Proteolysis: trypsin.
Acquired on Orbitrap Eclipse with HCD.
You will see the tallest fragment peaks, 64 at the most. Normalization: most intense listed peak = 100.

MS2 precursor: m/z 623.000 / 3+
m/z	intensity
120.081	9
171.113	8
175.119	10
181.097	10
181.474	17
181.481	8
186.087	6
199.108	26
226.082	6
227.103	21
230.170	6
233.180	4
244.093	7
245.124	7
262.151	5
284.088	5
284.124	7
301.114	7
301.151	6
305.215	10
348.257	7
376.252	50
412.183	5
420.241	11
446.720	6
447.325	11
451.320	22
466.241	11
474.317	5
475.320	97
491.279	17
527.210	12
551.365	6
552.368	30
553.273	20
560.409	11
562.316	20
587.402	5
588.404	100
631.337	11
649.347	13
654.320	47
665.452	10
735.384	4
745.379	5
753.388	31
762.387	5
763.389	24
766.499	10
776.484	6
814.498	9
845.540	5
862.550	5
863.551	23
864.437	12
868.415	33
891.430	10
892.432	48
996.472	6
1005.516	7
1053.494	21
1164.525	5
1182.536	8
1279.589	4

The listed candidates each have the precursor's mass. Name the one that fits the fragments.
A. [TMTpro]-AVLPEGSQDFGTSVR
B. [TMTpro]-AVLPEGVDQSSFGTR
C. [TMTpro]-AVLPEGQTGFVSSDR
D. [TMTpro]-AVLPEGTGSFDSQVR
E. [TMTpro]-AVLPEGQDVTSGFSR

Which one? E, [TMTpro]-AVLPEGQDVTSGFSR.

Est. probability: 99%
Peak annotations: 120.081 is Imm-F, 175.119 is y1, 186.087 is internal-GQ, 199.108 is internal-PE-CO, 227.103 is internal-PE, 244.093 is internal-QD, 245.124 is y2-NH3, 262.151 is y2, 284.124 is internal-PEG, 301.114 is internal-GQD, 305.215 is tag ion, 348.257 is a1, 376.252 is b1, 412.183 is internal-PEGQ, 447.325 is a2, 466.241 is y4, 475.320 is b2, 527.210 is internal-PEGQD, 553.273 is y5, 560.409 is a3, 588.404 is b3, 654.320 is y6, 735.384 is y7-H2O, 753.388 is y7, 814.498 is b5, 868.415 is y8, 996.472 is y9, 1053.494 is y10, 1164.525 is y11-H2O, 1182.536 is y11, 1279.589 is y12
Probable second peptide in the scan: [TMTpro]-DAASNEIPTLTK[TMTpro], 3+, precursor 623.36. Ions: 451.320 is y1, 491.279 is b2, 552.368 is y2, 562.316 is b3, 649.347 is b4, 665.452 is y3, 763.389 is b5, 766.499 is y4, 863.551 is y5, 892.432 is b6, 1005.516 is b7